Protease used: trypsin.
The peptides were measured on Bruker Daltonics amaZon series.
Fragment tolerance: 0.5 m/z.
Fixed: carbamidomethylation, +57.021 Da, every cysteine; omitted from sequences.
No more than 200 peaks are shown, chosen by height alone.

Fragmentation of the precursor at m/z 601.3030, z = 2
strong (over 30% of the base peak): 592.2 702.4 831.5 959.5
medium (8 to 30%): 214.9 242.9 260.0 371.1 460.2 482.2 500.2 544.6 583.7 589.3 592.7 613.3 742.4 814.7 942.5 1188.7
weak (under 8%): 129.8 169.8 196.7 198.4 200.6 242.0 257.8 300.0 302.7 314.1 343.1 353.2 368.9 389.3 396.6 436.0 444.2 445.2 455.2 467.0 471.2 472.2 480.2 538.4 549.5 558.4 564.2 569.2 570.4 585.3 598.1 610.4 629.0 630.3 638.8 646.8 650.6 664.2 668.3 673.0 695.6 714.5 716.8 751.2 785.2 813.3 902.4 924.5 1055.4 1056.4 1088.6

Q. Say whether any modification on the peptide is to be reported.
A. No, none.

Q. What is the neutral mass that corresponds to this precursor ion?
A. Multiplying (m/z − 1.00728) by 2 gives a neutral mass of 1200.591 Da.

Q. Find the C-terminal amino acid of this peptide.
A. Lysine (K).

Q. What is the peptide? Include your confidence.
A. LEGAELEAELK
How sure: 0.99

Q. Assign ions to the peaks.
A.
m/z 242.9: b2+
m/z 260.0: y2+
m/z 300.0: b3+
m/z 343.1: a4+
m/z 353.2: b4-H2O+
m/z 371.1: b4+
m/z 389.3: y3+
m/z 460.2: y4+
m/z 472.2: a5+
m/z 480.2: y9++
m/z 482.2: b5-H2O+
m/z 500.2: b5+
m/z 544.6: y10++
m/z 585.3: a6+
m/z 589.3: y5+
m/z 592.2: p-H2O++
m/z 613.3: b6+
m/z 702.4: y6+
m/z 742.4: b7+
m/z 831.5: y7+
m/z 902.4: y8+
m/z 924.5: b9-H2O+
m/z 942.5: b9+ or y9-NH3+
m/z 959.5: y9+
m/z 1055.4: b10+
m/z 1088.6: y10+

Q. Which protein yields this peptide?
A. sulfate adenylyltransferase (sat2, K0NRF4), residues 18 to 28.

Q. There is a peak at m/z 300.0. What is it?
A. That peak, m/z 300.0, is b3+: the first 3 residues (LEG), charge 1+.